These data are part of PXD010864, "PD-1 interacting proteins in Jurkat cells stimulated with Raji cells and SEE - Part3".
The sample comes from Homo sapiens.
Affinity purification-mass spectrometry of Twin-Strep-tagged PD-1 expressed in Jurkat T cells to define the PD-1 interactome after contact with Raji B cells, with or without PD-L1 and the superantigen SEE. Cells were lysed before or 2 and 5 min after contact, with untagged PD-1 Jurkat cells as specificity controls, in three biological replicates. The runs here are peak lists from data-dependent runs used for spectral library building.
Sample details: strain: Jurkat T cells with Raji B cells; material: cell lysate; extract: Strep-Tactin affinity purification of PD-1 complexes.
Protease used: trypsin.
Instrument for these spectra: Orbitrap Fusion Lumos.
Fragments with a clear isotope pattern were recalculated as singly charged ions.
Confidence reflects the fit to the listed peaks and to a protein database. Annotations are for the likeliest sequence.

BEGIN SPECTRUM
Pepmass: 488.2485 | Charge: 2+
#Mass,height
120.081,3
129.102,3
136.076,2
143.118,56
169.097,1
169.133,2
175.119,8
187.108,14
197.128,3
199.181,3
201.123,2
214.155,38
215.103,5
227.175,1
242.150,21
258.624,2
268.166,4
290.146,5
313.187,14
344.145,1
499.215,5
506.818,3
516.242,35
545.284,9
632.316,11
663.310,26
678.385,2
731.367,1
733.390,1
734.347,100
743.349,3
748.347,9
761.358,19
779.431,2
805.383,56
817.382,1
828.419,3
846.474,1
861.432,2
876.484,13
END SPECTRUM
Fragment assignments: 175.119 y1, 290.146 y2, 516.242 y4, 258.624 y4++, 663.310 y5, 734.347 y6, 805.383 y7, 242.150 b2, 313.187 b3, 499.215 y4-NH3, 143.118 a1, 214.155 a2, 120.081 imm(F)
Suggested sequence: [Carbamidomethyl]-LAAFPEDR
How sure: 0.85
Close rivals: none of these (0.15)
PTMs: carbamidomethylation on the N-terminus | Elemental formula: C43H66N12O14 | Share of listed intensity explained: 75% | Cleavages seen: 6 of 7 | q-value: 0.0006 | From protein: Programmed cell death protein 1 (PDCD1, Q15116) | Location: 79-86 | Protein's organism: Homo sapiens | Precursor neutral mass: 974.482 Da | Order taken from the database: P5-E6